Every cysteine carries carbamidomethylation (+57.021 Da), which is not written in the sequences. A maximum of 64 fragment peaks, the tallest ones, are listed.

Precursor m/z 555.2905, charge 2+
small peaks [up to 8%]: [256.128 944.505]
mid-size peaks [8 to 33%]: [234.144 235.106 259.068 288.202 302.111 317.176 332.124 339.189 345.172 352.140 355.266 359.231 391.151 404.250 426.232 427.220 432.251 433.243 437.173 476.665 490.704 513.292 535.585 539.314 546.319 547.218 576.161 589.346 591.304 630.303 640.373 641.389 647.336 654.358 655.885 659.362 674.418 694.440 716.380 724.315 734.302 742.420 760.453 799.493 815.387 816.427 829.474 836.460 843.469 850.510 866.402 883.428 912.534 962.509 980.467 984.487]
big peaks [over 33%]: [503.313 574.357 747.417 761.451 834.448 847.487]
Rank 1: FDSSVAVLGSK
Confidence: 99%
Molecular formula: C49H80N12O17
Monoisotopic mass: 1108.5764 Da
From protein: E3 ubiquitin-protein ligase TRIM69 (Trim69, Q80X56)
Location: 362-372
Organism: Mus musculus
Precursor neutral mass: 1108.566 Da
Stretches of unproven order: L8-G9, S10-K11
Peaks accounted for:
| m/z | ion |
|---|---|
| 234.144 | y2 |
| 235.106 | a2 |
| 332.124 | b3-H2O |
| 404.250 | y4 |
| 437.173 | b4 |
| 503.313 | y5 |
| 574.357 | y6 |
| 760.453 | y8 |
| 829.474 | y9-H2O |
| 847.487 | y9 |
| 944.505 | y10-H2O |
| 962.509 | y10 |

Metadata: Source species: Mus musculus. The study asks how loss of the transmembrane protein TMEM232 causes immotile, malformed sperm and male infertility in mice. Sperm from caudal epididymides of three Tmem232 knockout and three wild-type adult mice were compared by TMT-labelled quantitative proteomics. Recorded for this sample: material: sperm from caudal epididymis; time: 8 weeks old; multiplexed genotypes: Tmem232 knockout and wild type. The proteins were cleaved with trypsin. Instrument = timsTOF Pro. These are deconvoluted peaks, so an ion of higher charge, the precursor included, can appear at its 1+ m/z.